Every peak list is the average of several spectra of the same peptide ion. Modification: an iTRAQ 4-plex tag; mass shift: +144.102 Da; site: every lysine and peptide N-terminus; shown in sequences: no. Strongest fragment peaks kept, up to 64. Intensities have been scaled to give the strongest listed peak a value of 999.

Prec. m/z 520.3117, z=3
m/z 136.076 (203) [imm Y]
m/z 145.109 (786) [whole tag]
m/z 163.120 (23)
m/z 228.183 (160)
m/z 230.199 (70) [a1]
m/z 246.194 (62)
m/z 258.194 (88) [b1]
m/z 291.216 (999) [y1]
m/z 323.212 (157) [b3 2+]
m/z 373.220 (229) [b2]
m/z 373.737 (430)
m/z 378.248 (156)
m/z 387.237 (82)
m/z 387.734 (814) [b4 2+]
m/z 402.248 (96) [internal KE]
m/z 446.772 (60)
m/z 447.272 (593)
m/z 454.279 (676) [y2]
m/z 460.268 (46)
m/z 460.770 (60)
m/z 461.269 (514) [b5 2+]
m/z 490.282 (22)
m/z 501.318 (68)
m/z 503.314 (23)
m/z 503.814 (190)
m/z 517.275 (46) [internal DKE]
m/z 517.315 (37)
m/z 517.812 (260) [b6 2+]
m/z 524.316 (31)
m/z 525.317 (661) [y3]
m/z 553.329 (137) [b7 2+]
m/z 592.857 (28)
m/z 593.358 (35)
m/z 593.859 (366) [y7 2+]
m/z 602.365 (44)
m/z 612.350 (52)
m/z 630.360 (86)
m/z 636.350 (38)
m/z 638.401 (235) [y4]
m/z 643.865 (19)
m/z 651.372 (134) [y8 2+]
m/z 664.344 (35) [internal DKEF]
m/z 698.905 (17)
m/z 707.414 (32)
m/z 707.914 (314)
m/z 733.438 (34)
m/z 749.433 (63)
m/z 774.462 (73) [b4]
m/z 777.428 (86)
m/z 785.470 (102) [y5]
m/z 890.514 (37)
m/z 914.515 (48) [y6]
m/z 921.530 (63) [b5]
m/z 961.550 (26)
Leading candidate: IDKEFLAYK
Confidence: 99%
PTMs: only the fixed ones; Elemental formula: C66[13C]9H119N14[15N]3O18; Matched intensity: 70%; Cleavages seen: 8 of 8; Order not fixed by the main ion series: none

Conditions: Derived from Plasmodium falciparum. Fragmentation by HCD.